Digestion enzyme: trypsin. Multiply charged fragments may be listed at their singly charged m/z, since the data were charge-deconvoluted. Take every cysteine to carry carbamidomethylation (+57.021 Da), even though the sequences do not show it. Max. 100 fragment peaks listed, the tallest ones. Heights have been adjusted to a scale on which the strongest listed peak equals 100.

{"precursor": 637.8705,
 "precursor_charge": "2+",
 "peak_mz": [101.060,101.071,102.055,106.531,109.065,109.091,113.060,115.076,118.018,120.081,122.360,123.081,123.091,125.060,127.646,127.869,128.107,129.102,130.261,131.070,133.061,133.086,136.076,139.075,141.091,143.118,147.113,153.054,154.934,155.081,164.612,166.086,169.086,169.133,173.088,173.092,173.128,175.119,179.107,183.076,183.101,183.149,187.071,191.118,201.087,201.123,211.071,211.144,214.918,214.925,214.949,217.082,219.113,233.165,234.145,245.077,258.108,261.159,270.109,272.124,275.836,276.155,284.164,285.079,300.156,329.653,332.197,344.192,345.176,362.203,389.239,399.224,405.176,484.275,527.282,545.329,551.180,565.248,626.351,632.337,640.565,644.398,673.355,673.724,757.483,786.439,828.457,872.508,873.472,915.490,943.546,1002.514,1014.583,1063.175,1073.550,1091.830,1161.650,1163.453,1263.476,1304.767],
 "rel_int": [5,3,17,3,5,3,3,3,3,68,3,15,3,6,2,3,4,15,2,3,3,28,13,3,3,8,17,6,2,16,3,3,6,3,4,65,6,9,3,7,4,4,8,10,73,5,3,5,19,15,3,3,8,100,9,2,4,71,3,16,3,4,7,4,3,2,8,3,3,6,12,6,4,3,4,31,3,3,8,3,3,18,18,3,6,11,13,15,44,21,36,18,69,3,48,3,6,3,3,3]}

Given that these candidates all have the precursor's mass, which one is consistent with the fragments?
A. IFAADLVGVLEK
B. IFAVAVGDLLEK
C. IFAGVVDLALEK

The answer is A.

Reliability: near certain, 99%
Fragment ions:
y1	147.113
y2	276.155
y3	389.239
y5	545.329
y6	644.398
y7	757.483
y8	872.508
y9	943.546
y10	1014.583
y11	1161.650
b2	261.159
b3	332.197
y1-H2O	129.102
a2	233.165
internal AAD	258.108
internal ADL	300.156
internal ADLV	399.224
internal FAAD	405.176
immonium E	102.055
immonium F	120.081